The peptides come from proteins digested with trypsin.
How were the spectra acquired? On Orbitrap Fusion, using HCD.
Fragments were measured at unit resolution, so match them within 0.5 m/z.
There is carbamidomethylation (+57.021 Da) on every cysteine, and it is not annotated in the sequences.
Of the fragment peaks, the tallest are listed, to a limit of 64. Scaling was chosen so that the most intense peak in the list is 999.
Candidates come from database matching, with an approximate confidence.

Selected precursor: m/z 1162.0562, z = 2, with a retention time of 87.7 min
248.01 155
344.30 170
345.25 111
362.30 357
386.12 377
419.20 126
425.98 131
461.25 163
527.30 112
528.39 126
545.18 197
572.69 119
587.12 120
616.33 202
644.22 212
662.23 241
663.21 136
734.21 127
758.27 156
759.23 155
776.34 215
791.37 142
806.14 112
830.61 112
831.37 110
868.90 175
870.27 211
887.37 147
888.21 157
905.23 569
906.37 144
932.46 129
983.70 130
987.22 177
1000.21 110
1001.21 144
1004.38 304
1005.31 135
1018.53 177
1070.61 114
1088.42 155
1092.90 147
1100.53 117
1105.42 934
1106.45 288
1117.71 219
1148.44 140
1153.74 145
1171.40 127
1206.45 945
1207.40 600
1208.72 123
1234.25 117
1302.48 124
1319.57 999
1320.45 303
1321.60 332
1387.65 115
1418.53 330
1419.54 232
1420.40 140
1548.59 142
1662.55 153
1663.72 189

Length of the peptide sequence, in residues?
22 residues in total.

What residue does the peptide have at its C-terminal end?
Residue: lysine (K).

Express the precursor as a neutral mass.
(m/z − 1.00728) × 2 = 2322.098 Da.

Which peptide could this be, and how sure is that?
VGNDGFADEVLTSLNESNVNTK
Chance of being right: 99%

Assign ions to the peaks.
248.01 (y2) | 362.30 (y3) | 386.12 (b4) | 425.98 (b5-NH3) | 461.25 (y4) | 644.22 (b7-NH3 or y6-H2O) | 662.23 (y6) | 663.21 (y6 13C) | 758.27 (b8-H2O) | 776.34 (b8) | 791.37 (y7) | 887.37 (b9-H2O or y8-H2O) | 888.21 (b9-NH3 or y8-NH3) | 905.23 (y8 or b9) | 987.22 (b10-NH3) | 1004.38 (b10) | 1005.31 (b10 13C) | 1018.53 (y9) | 1088.42 (y10-NH3) | 1100.53 (b11-NH3) | 1105.42 (y10) | 1106.45 (y10 13C) | 1206.45 (y11) | 1207.40 (y11 13C) | 1302.48 (y12-NH3) | 1319.57 (y12) | 1320.45 (y12 13C) | 1418.53 (y13 or b14) | 1662.55 (y15) | 1663.72 (y15 13C)

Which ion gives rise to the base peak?
The peak at m/z 1319.57 is assigned to y12, which represents the last 12 residues (LTSLNESNVNTK), charge 1+.

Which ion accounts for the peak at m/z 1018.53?
Assignment for m/z 1018.53: y9, i.e. the last 9 residues (LNESNVNTK), charge 1+.

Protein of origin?
Ribokinase (rbsK, D6GRT5), residues 59 to 80.